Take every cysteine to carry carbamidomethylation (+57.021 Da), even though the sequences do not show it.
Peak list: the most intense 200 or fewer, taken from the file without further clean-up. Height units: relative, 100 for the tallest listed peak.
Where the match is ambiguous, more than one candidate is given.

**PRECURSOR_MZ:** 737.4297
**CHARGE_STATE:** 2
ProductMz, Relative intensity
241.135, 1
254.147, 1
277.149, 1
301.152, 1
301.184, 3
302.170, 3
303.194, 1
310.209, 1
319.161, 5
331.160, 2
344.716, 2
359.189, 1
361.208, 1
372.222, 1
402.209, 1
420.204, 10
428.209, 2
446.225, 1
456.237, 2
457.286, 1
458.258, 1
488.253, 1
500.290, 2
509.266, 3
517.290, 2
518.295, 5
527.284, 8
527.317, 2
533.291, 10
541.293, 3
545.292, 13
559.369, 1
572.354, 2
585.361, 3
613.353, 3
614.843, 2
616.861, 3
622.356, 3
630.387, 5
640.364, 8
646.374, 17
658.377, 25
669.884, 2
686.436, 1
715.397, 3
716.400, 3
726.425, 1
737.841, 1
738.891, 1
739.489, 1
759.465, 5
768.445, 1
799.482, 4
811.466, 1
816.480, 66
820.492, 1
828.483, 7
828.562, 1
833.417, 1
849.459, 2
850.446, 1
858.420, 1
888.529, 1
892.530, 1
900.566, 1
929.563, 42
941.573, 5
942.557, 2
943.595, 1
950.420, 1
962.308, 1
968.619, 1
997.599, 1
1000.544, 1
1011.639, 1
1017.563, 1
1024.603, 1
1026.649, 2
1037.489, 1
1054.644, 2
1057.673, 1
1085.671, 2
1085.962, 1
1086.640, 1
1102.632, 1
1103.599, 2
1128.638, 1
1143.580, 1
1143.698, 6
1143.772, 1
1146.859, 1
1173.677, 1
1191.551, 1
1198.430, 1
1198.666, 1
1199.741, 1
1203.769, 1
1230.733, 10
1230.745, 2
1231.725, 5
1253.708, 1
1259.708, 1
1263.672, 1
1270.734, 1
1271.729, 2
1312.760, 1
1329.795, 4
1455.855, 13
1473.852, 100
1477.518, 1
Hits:
1. SGVSK(hib)IGILITDGK (probable)
Precursor error: -0.1 ppm
Bonds covered: 11 of 13
Source protein: Collagen alpha-1(XIV) chain (Col14a1, Q80X19)
Protein's organism: Mus musculus
Residues the ladder does not order: S1-G2, G13-K14
Fragment assignments:
301.152,y3-H2O
302.170,internal-SK(hib)
319.161,y3
331.160,b4
420.204,y4
458.258,internal-GVSK(hib)
527.284,b5-H2O
533.291,y5
545.292,b5
572.354,y10++
640.364,b6-H2O
646.374,y6
658.377,b6
715.397,b7
759.465,y7
816.480,y8
828.483,b8
929.563,y9
941.573,b9
1026.649,a10
1054.644,b10
1143.698,y10
1230.733,y11
1231.725,y11 M+1
1253.708,b12-NH3
1270.734,b12
1312.760,y12-NH3
1329.795,y12
1473.852,p

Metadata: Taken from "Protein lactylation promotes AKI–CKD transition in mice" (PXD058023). Material from Mus musculus was analysed. Conditions of this sample: material: kidney. Digestion: trypsin. Tandem mass spectra were obtained on timsTOF Pro. Fragment m/z values are singly charged equivalents where a charge could be assigned, and as recorded otherwise.